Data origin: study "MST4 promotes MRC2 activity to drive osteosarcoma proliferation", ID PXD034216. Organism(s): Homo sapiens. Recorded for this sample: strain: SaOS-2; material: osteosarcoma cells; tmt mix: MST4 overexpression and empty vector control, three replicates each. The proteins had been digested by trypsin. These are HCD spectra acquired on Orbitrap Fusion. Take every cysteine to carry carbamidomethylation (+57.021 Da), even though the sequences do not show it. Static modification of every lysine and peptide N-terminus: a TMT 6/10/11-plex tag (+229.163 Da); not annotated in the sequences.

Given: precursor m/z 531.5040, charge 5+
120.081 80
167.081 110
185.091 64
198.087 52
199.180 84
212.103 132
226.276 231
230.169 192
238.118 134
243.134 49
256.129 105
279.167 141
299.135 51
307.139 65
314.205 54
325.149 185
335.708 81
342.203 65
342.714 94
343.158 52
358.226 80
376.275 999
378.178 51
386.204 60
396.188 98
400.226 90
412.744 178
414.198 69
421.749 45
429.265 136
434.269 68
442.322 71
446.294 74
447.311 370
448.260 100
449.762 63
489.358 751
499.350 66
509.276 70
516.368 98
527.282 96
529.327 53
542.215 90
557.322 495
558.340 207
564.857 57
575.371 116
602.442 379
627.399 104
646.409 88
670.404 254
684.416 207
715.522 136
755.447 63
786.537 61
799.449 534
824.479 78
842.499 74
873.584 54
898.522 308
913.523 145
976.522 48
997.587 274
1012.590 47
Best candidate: LVGQGASAVLLDLPNSGGEAQAK
Certainty: confident, 99%
Also possible: none found
PTMs: only the fixed ones
Monoisotopic mass: 2652.4852 Da
Share of listed intensity explained: 32%
Backbone bonds with an ion: 13 of 22
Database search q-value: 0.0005
Protein match: 3-hydroxyacyl-CoA dehydrogenase type-2 (HSD17B10, Q99714)
Neutral mass: 2652.484 Da
Order not fixed by the main ion series: L1-V2, L10-N15, S16-E19
Interpreted peaks:
- cleaved tag, 230.17
- PNS internal, 299.14
- LLD internal, 342.20
- y1, 376.28
- b2, 442.32
- y2, 447.31
- b3, 499.35
- PNSGGE internal, 542.22
- y3-NH3, 558.34
- y3, 575.37
- b4, 627.40
- y4, 646.41
- b5, 684.42
- b6, 755.45
- b7-H2O, 824.48
- b7, 842.50
- b8, 913.52
- y8, 976.52
- b9, 1012.59